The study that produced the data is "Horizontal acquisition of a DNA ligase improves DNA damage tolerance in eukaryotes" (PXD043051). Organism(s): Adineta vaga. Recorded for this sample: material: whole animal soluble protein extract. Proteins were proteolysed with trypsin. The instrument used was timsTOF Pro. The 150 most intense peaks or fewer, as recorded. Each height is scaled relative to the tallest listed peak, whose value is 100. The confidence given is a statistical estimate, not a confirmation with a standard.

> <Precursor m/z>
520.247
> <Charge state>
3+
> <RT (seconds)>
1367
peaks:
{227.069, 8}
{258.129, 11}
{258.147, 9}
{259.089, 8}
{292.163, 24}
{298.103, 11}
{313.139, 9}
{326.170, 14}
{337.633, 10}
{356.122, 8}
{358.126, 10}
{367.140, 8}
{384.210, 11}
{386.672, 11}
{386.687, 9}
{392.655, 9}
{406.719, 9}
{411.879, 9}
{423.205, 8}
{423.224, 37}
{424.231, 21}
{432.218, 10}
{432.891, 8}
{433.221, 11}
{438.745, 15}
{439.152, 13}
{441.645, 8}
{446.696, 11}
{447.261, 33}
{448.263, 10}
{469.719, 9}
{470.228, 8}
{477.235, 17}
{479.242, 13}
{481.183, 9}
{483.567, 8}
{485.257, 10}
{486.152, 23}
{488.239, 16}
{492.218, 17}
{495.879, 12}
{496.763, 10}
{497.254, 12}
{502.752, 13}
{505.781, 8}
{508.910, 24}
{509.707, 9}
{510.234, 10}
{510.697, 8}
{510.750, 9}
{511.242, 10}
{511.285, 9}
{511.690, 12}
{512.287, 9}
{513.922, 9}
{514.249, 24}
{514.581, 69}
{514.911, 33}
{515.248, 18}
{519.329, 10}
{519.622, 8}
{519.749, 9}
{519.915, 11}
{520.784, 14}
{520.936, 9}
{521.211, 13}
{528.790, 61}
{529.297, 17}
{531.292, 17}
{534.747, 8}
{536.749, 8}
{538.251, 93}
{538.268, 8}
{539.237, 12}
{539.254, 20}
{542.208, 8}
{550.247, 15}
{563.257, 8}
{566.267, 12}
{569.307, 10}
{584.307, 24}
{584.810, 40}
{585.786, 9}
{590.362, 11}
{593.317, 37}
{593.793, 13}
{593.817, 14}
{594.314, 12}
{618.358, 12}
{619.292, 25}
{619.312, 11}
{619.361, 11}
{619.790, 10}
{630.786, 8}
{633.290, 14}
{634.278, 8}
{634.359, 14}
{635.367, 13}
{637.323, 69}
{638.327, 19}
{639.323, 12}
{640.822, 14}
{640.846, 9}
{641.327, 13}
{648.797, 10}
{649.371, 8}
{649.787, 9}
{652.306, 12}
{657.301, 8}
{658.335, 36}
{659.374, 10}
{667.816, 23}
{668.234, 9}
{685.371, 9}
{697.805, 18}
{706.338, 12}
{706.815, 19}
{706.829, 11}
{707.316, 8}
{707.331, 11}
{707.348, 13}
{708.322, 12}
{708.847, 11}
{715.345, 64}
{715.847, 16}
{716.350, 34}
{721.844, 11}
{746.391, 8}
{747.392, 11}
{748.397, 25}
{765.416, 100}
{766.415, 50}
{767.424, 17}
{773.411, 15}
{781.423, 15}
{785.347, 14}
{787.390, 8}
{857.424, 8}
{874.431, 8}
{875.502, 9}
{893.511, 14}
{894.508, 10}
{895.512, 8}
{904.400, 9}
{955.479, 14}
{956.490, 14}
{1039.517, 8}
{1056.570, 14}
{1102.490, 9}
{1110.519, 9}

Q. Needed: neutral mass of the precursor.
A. The m/z less the proton mass (1.00728), all multiplied by 3, is 1557.719 Da.

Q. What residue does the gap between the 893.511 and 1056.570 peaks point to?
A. A gap of 163.059 fits tyrosine (Y), residue mass 163.063.

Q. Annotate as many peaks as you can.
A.
423.224,y3 +FEK
538.251,y4 +D
637.323,y5 +V
765.416,y6 +K
893.511,y7 +K
447.261,y7++
1056.570,y8 +Y
528.790,y8++
593.317,y9++ +E
715.345,y11++ +DE
477.235,y11+++
511.242,b8++
706.815,b11++ +DFE
258.147,y2-H2O
619.312,y5-H2O
748.397,y6-NH3
875.502,y7-H2O
438.745,y7-NH3++
584.307,y9-H2O++
706.338,y11-H2O++
706.829,y11-NH3++
227.069,b2-H2O
904.400,b7-H2O
633.290,b10-H2O++
697.805,b11-H2O++
514.249,p-H2O+++
292.163,YK internal
519.329,YKKV internal
550.247,EEYK internal
424.231,y3 isotope
529.297,y8++ isotope
539.254,y4 isotope
593.817,y9++ isotope
594.314,y9++ 2nd isotope
638.327,y5 isotope
707.316,b11++ isotope
707.331,y11-NH3++ isotope
715.847,y11++ isotope
766.415,y6 isotope
767.424,y6 2nd isotope
894.508,y7 isotope
895.512,y7 2nd isotope

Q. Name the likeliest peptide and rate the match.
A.
- EDEEYKKVDFEK (99%)